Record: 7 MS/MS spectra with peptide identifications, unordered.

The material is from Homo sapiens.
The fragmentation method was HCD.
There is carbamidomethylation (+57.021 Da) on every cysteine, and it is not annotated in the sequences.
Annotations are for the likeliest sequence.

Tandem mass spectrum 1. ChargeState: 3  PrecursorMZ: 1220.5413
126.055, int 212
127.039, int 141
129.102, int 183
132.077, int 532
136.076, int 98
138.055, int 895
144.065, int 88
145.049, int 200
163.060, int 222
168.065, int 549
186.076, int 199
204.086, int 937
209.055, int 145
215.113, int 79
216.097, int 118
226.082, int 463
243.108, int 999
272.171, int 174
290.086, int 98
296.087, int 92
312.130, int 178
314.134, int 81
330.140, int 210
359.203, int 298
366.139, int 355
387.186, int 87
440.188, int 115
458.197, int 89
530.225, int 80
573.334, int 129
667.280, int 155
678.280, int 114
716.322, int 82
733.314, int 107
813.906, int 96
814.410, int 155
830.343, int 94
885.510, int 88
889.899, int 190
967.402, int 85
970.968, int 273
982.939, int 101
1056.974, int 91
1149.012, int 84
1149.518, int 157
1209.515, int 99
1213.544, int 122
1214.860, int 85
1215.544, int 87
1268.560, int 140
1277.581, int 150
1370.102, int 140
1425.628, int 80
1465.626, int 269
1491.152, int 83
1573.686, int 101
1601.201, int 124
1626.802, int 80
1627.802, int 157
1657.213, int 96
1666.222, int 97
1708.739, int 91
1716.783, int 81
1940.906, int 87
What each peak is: 530.225 -> y4 | 667.280 -> y5 | 830.343 -> y6 | 967.402 -> y7 | 1465.626 -> y11 | 733.314 -> y11^2 | 889.899 -> y14^2 | 982.939 -> y15^2 | 1149.012 -> y18^2 | 1370.102 -> y21^2 | 1491.152 -> y23^2 | 1601.201 -> y25^2 | 1708.739 -> y27^2 | 243.108 -> b2 | 330.140 -> b3 | 458.197 -> b4 | 678.280 -> b6 | 1268.560 -> y20-NH3^2 | 1425.628 -> y22-NH3^2 | 226.082 -> b2-NH3 | 312.130 -> b3-H2O | 440.188 -> b4-H2O | 215.113 -> a2 | 136.076 -> immonium Y | 1149.518 -> y18^2 isotope
First choice: NQSQGYNQWQQGQFWGQKPWSQHYHQGYY isolated at M+1 (probable, 90%)
Explained intensity: 36% | Species: Homo sapiens

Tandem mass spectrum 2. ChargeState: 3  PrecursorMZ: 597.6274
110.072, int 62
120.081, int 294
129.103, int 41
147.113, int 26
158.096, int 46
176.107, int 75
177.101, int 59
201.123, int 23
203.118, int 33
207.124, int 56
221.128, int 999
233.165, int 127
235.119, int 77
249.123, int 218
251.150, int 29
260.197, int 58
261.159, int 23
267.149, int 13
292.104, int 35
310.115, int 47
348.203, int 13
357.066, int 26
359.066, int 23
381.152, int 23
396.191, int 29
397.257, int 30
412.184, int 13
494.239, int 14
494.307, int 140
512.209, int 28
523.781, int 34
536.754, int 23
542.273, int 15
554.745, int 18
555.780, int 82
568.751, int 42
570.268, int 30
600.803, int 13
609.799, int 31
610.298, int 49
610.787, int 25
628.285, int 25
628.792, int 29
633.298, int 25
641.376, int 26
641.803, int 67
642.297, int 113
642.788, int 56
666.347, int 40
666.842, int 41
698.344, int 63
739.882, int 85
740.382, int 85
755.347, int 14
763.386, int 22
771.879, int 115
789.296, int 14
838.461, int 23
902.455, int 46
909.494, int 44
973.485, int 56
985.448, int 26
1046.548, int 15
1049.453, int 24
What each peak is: 147.113 -> y1 | 260.197 -> y2 | 397.257 -> y3 | 494.307 -> y4 | 641.376 -> y5 | 902.455 -> y7 | 973.485 -> y8 | 555.780 -> y9^2 | 641.803 -> y11^2 | 698.344 -> y12^2 | 771.879 -> y13^2 | 249.123 -> b2 | 396.191 -> b3 | 129.103 -> y1-H2O | 838.461 -> y7-CH4SO | 909.494 -> y8-CH4SO | 1046.548 -> y9-CH4SO | 523.781 -> y9-CH4SO^2 | 666.347 -> y12-CH4SO^2 | 739.882 -> y13-CH4SO^2 | 985.448 -> b9-H2O | 221.128 -> a2 | 207.124 -> internal PH-CO | 233.165 -> internal FI-CO | 235.119 -> internal PH | 251.150 -> internal HL | 261.159 -> internal FI | 310.115 -> internal GDH | 348.203 -> internal PHL | 381.152 -> internal GDHA | 110.072 -> immonium H | 120.081 -> immonium F | 666.842 -> y12-CH4SO^2 isotope | 740.382 -> y13-CH4SO^2 isotope
First choice: TFFIGDHANM[Oxidation]FPHLK (confident, 99%)
Explained intensity: 77% | Species: Homo sapiens

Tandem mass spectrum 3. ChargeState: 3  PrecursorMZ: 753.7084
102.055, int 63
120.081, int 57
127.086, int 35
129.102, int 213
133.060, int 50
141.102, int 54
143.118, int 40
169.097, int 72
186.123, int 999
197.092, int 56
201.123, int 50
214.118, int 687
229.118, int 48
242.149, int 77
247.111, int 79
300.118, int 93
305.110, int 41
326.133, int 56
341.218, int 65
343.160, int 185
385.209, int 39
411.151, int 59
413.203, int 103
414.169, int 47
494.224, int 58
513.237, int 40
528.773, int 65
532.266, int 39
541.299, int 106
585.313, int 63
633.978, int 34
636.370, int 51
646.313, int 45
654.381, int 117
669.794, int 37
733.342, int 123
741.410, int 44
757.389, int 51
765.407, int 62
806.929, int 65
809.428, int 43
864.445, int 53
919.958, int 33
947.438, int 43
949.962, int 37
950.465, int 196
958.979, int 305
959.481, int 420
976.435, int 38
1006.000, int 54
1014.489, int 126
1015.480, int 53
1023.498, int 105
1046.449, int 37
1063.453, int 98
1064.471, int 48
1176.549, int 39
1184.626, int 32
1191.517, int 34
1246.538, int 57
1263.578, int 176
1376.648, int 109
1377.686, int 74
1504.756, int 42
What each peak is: 133.060 -> y1 | 305.110 -> y3 | 532.266 -> y5 | 646.313 -> y6 | 733.342 -> y7 | 976.435 -> y9 | 1063.453 -> y10 | 1176.549 -> y11 | 1263.578 -> y12 | 1376.648 -> y13 | 1504.756 -> y14 | 809.428 -> y15^2 | 958.979 -> y18^2 | 1023.498 -> y19^2 | 214.118 -> b2 | 343.160 -> b3 | 1046.449 -> y10-NH3 | 1246.538 -> y12-NH3 | 949.962 -> y18-H2O^2 | 950.465 -> y18-NH3^2 | 1014.489 -> y19-H2O^2 | 197.092 -> b2-NH3 | 326.133 -> b3-NH3 | 919.958 -> b17-NH3^2 | 186.123 -> a2 | 201.123 -> internal IS | 229.118 -> internal VE | 300.118 -> internal PSD | 413.203 -> internal VEPS | 541.299 -> internal PSDLK | 654.381 -> internal PSDLKI | 102.055 -> immonium E | 959.481 -> y18^2 isotope
First choice: NVEPSDLKISLSNESNKVN[Deamidated]GN (probable, 85%); alternatively NVEPSDLKISLSNESNKVNGN[Deamidated] (unlikely, 10%)
The fragments leave the site open.
Explained intensity: 72% | Species: Homo sapiens

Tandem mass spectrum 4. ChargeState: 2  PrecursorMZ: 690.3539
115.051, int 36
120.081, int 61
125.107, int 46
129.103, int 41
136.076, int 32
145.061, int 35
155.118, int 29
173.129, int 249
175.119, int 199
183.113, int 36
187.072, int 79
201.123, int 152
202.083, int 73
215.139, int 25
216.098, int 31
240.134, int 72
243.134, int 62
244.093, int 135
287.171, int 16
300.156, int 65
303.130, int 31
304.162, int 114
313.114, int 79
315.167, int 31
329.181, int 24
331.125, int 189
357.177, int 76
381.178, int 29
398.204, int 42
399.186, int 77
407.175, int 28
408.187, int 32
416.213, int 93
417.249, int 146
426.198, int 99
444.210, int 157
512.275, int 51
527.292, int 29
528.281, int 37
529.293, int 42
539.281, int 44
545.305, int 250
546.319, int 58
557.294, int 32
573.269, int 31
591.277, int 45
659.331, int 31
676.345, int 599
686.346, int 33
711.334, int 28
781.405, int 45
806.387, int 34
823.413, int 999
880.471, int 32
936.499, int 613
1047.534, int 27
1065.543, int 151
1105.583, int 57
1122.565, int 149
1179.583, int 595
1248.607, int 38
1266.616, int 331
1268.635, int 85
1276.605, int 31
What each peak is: 175.119 -> y1 | 304.162 -> y2 | 417.249 -> y3 | 545.305 -> y4 | 676.345 -> y5 | 823.413 -> y6 | 936.499 -> y7 | 1065.543 -> y8 | 1122.565 -> y9 | 1179.583 -> y10 | 1266.616 -> y11 | 201.123 -> b2 | 315.167 -> b4 | 444.210 -> b5 | 557.294 -> b6 | 527.292 -> y4-H2O | 528.281 -> y4-NH3 | 806.387 -> y6-NH3 | 1047.534 -> y8-H2O | 1248.607 -> y11-H2O | 183.113 -> b2-H2O | 240.134 -> b3-H2O | 426.198 -> b5-H2O | 539.281 -> b6-H2O | 686.346 -> b7-H2O | 173.129 -> a2 | 287.171 -> a4 | 416.213 -> a5 | 115.051 -> internal GG | 145.061 -> internal SG | 187.072 -> internal GE | 202.083 -> internal SGG | 215.139 -> internal EL-CO | 243.134 -> internal EL | 244.093 -> internal GGE | 300.156 -> internal GEL | 331.125 -> internal SGGE | 357.177 -> internal GGEL | 407.175 -> internal FMQ | 120.081 -> immonium F
First choice: LSGGELFMQLER (confident, 99%)
Explained intensity: 86% | Species: Homo sapiens

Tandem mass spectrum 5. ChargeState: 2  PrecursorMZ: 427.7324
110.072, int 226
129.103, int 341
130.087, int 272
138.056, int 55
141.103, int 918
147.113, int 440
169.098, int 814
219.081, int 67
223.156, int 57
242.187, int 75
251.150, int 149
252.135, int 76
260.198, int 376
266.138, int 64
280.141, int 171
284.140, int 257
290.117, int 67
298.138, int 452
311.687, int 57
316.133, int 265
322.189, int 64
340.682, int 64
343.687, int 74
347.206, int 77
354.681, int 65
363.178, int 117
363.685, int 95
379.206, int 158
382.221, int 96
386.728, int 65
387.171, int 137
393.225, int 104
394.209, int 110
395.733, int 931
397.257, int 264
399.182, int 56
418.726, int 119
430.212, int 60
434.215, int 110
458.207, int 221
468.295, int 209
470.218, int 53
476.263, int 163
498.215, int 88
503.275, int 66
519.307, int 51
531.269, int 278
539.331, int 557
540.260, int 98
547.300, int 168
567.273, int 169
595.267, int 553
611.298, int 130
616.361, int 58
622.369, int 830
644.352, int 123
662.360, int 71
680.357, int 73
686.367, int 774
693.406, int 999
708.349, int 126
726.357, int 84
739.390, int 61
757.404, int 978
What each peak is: 147.113 -> y1 | 260.198 -> y2 | 397.257 -> y3 | 468.295 -> y4 | 539.331 -> y5 | 686.367 -> y6 | 343.687 -> y6^2 | 757.404 -> y7 | 379.206 -> y7^2 | 169.098 -> b2 | 316.133 -> b3 | 387.171 -> b4 | 458.207 -> b5 | 595.267 -> b6 | 298.138 -> b6^2 | 708.349 -> b7 | 354.681 -> b7^2 | 129.103 -> y1-H2O | 130.087 -> y1-NH3 | 242.187 -> y2-H2O | 622.369 -> y6-CH4SO | 311.687 -> y6-CH4SO^2 | 693.406 -> y7-CH4SO | 347.206 -> y7-CH4SO^2 | 252.135 -> b3-CH4SO | 394.209 -> b5-CH4SO | 531.269 -> b6-CH4SO | 644.352 -> b7-CH4SO | 141.103 -> a2 | 430.212 -> a5 | 567.273 -> a6 | 680.357 -> a7 | 395.733 -> prec-CH4SO^2 | 418.726 -> prec-H2O^2 | 219.081 -> internal AM[Oxidation] | 223.156 -> internal HL-CO | 251.150 -> internal HL | 280.141 -> internal AAH | 290.117 -> internal AM[Oxidation]A | 322.189 -> internal AHL | 393.225 -> internal AAHL | 110.072 -> immonium H
First choice: PAM[Oxidation]AAHLK (confident, 99%)
Explained intensity: 86% | Species: Homo sapiens

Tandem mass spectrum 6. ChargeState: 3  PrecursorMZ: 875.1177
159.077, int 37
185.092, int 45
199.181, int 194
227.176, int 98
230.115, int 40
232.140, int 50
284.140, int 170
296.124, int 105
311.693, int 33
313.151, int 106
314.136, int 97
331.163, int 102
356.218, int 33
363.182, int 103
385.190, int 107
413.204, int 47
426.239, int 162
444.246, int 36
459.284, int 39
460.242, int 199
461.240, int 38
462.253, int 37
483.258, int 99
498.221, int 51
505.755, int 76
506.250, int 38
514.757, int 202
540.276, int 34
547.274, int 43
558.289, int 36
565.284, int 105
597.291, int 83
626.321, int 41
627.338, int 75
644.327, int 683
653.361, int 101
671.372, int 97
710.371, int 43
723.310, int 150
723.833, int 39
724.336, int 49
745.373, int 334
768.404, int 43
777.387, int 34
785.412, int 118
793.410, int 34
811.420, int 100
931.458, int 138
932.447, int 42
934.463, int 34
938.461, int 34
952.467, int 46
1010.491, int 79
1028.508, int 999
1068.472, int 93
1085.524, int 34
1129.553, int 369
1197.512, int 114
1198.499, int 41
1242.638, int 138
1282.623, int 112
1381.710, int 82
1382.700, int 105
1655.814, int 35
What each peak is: 460.242 -> y4 | 547.274 -> y5 | 644.327 -> y6 | 745.373 -> y7 | 931.458 -> y8 | 1028.508 -> y9 | 514.757 -> y9^2 | 1129.553 -> y10 | 565.284 -> y10^2 | 1242.638 -> y11 | 159.077 -> b2 | 230.115 -> b3 | 331.163 -> b4 | 444.246 -> b5 | 558.289 -> b7 | 671.372 -> b8 | 785.412 -> b9 | 1282.623 -> b14 | 1381.710 -> b15 | 626.321 -> y6-H2O | 1010.491 -> y9-H2O | 505.755 -> y9-H2O^2 | 506.250 -> y9-NH3^2 | 313.151 -> b4-H2O | 426.239 -> b5-H2O | 483.258 -> b6-H2O | 540.276 -> b7-H2O | 653.361 -> b8-H2O | 952.467 -> b11-NH3 | 185.092 -> internal PS | 284.140 -> internal PW | 296.124 -> internal PSE-H2O | 314.136 -> internal PSE | 385.190 -> internal TPW | 413.204 -> internal PSEV | 498.221 -> internal PSPSE | 597.291 -> internal PSPSEV | 627.338 -> internal PSEVIT
First choice: SAATLGGLNPSPSEVITPWTPSPSEK (confident, 99%)
Explained intensity: 77% | Species: Homo sapiens

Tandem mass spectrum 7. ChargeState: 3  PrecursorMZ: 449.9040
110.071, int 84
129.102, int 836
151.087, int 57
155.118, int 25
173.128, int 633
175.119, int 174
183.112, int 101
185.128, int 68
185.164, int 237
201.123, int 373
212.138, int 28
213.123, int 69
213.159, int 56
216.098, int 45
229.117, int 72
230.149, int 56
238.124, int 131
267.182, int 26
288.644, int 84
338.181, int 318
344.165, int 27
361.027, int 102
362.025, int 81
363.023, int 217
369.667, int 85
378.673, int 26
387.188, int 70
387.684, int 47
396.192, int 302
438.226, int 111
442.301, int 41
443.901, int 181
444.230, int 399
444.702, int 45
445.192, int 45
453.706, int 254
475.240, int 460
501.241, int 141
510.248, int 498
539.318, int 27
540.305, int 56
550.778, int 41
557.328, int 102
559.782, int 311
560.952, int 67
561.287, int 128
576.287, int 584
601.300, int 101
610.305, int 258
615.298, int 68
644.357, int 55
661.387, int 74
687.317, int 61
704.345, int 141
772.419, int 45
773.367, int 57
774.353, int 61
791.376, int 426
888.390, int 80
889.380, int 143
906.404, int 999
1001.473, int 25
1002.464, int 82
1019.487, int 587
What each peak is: 175.119 -> y1 | 338.181 -> y2 | 475.240 -> y3 | 238.124 -> y3^2 | 576.287 -> y4 | 288.644 -> y4^2 | 704.345 -> y5 | 791.376 -> y6 | 396.192 -> y6^2 | 906.404 -> y7 | 453.706 -> y7^2 | 1019.487 -> y8 | 510.248 -> y8^2 | 559.782 -> y9^2 | 610.305 -> y10^2 | 230.149 -> b2 | 442.301 -> b4 | 557.328 -> b5 | 644.357 -> b6 | 772.419 -> b7 | 687.317 -> y5-NH3 | 344.165 -> y5-NH3^2 | 773.367 -> y6-H2O | 774.353 -> y6-NH3 | 387.188 -> y6-H2O^2 | 888.390 -> y7-H2O | 889.380 -> y7-NH3 | 444.702 -> y7-H2O^2 | 445.192 -> y7-NH3^2 | 1001.473 -> y8-H2O | 1002.464 -> y8-NH3 | 501.241 -> y8-H2O^2 | 550.778 -> y9-H2O^2 | 601.300 -> y10-H2O^2 | 212.138 -> b2-H2O | 213.123 -> b2-NH3 | 539.318 -> b5-H2O | 540.305 -> b5-NH3 | 443.901 -> prec-H2O^3 | 444.230 -> prec-NH3^3 | 173.128 -> internal TV-CO | 183.112 -> internal TV-H2O | 185.164 -> internal VI-CO | 201.123 -> internal TV | 213.159 -> internal VI | 216.098 -> internal SQ | 229.117 -> internal ID | 110.071 -> immonium H
First choice: KTVIDSQTHYR (confident, 99%)
Explained intensity: 82% | Species: Homo sapiens